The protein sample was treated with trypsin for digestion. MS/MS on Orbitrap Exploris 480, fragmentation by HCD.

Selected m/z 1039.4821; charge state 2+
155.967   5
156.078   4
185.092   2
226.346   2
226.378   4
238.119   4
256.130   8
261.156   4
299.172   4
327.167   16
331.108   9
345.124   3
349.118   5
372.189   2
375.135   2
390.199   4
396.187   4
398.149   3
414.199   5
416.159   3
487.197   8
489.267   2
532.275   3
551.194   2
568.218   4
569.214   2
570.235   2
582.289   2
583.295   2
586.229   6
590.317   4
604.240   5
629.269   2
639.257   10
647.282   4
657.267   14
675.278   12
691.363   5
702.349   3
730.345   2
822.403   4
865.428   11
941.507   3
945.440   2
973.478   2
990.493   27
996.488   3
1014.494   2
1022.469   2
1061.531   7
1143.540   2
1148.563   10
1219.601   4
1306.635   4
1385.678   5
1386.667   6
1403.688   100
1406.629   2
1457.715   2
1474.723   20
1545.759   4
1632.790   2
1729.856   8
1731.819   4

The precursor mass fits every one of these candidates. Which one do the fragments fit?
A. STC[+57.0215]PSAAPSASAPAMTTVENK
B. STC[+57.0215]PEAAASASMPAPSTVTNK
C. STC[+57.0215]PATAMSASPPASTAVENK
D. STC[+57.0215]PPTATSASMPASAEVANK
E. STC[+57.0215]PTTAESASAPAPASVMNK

A. Matched ions (b and y): 22 for A, 6 for B, 8 for C, 6 for D and 6 for E.

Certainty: secure, 99%
Interpreted peaks:
ion	m/z
int PS	185.092
int PSA-H2O	238.119
int PSA	256.130
y2	261.156
int PSAA	327.167
b3-H2O	331.108
int C[+57.0215]PS	345.124
b3	349.118
y3-H2O	372.189
y3	390.199
int PSASA	414.199
int C[+57.0215]PSA	416.159
y4	489.267
b6-H2O	586.229
y5	590.317
b6	604.240
a7	647.282
b7-H2O	657.267
b7	675.278
y6	691.363
y14^2	702.349
y7	822.403
y18^2	865.428
y19^2	945.440
y9	990.493
y10	1061.531
y11	1148.563
y12	1219.601
y13	1306.635
y14-H2O	1385.678
y14-NH3	1386.667
y14	1403.688
y15	1474.723
y16	1545.759
y17	1632.790
y18	1729.856